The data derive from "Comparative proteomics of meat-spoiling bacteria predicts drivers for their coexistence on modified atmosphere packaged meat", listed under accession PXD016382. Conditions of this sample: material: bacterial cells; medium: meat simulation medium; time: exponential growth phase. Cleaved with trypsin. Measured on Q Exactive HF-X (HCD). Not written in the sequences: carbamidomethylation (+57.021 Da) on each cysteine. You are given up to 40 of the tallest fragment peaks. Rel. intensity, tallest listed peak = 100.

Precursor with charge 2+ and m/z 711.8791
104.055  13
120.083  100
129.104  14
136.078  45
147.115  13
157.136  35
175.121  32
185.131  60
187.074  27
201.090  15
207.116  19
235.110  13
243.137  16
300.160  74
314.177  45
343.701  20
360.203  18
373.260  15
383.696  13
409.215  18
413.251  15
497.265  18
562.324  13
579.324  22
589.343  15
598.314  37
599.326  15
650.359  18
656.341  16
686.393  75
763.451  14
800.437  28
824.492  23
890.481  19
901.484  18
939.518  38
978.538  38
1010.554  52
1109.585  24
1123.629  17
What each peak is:
y1 +K 147.115
y3 +FD 409.215
y5 +GI 579.324
y6 +A 650.359
y7 +L 763.451
y10 +GSA 978.538
y11 +M 1109.585
b2 +IA 185.131
b3 +E 314.177
y1-H2O 129.104
a2 157.136
imm. M 104.055
imm. F 120.083
Peptide: IAEMGSALAGIFDK, confident, 99%
Calculated mass: 1421.7225 Da
Cleavages seen: 8 of 13
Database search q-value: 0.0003
Precursor neutral mass: 1421.744 Da
Probably mixed in: YADDKVMFLFTNPTDVVR [z=3] - y1 175.121, b2 235.110, y3 373.260, y5 589.343, y6 686.393, y7 800.437, y8 901.484